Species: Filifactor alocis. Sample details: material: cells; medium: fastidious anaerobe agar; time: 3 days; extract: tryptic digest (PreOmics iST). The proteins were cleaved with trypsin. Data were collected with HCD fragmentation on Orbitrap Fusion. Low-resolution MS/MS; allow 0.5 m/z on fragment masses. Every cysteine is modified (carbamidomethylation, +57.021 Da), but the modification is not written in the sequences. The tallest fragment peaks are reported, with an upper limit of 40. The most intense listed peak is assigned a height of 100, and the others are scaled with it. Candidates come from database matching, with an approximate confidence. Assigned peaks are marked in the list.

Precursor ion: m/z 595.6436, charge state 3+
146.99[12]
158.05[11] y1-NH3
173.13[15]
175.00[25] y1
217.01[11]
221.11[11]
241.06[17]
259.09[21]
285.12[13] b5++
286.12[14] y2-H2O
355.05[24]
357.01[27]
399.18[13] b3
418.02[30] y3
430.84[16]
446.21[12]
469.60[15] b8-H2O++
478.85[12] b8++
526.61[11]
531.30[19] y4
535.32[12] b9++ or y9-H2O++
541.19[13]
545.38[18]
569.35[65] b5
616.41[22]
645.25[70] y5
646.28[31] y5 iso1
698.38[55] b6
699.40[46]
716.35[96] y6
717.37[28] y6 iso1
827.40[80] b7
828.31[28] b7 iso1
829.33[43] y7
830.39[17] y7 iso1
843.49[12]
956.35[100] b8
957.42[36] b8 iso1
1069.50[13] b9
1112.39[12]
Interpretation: RLEGLEEELANLNER 0.99
Elemental formula: C74H125N23O28
Theoretical neutral mass: 1783.9064 Da
Share of listed intensity explained: 73%
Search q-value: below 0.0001
Source protein: Chaperone protein ClpB (clpB, D6GPV1)
Position in protein: 440-454
Protein's organism: Filifactor alocis
Neutral mass: 1783.909 Da
Residues the ladder does not order: R1-E3, G4-L5, N13-E14